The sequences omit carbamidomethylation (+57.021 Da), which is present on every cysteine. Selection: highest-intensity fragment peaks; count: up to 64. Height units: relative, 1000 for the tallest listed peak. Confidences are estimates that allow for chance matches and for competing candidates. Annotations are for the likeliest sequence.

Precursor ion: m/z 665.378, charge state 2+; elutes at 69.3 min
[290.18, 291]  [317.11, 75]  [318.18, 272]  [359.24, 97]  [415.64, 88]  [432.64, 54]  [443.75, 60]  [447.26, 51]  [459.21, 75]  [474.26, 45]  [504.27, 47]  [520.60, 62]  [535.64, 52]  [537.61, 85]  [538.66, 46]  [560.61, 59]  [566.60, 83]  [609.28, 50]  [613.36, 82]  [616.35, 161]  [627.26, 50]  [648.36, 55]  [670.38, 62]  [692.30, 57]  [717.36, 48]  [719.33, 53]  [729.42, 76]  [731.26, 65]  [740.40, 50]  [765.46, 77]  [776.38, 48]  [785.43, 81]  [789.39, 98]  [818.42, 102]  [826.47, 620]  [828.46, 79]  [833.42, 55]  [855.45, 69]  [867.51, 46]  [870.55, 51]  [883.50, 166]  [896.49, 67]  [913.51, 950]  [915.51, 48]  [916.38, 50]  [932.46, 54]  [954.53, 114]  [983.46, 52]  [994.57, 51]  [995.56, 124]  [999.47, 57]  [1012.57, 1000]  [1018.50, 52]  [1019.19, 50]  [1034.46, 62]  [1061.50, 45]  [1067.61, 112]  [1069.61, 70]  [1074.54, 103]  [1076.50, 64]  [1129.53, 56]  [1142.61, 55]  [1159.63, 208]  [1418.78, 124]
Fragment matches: 359.24 (y3 +LAR), 474.26 (y4 +D), 670.38 (y6 +PV), 883.50 (y8 +VN), 954.53 (y9 +A), 1067.61 (y10 +L), 447.26 (b4), 740.40 (b7-NH3)
First choice: YVLAVNPVDLAR
Posterior probability: 90%
PTMs: none | Formula: C61H100N16O17 | Order not fixed by the main ion series: Y1-V2, V5-N6, P7-V8, L10-R12

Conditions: Digestion of the proteins employed trypsin. Acquisition instrument: timsTOF Pro.